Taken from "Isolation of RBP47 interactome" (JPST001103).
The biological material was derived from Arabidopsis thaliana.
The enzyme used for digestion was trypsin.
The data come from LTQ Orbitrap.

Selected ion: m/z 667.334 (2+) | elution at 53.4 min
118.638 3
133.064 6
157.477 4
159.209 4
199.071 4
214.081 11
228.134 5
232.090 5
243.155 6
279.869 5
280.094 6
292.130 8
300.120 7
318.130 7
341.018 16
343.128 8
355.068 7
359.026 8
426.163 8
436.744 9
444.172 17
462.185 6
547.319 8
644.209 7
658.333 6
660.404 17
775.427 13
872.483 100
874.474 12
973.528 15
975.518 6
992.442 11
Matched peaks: 547.319 [y5]; 660.404 [y6]; 775.427 [y7]; 872.483 [y8]; 436.744 [y8 2+]; 973.528 [y9]; 232.090 [b3]; 462.185 [b5]; 214.081 [b3-H2O]; 343.128 [b4-H2O]; 444.172 [b5-H2O]; 658.333 [prec-H2O 2+]; 300.120 [internal SET-H2O]; 318.130 [internal SET]
Call: SGSETPDLTVATR
Confidence: 99%
Close rivals: none close
Theoretical neutral mass: 1332.6521 Da; Bonds covered: 6 of 12; Precursor neutral mass: 1332.653 Da; Termini: one end was not made by the enzyme; Stretches of unproven order: S1-S3, T9-R13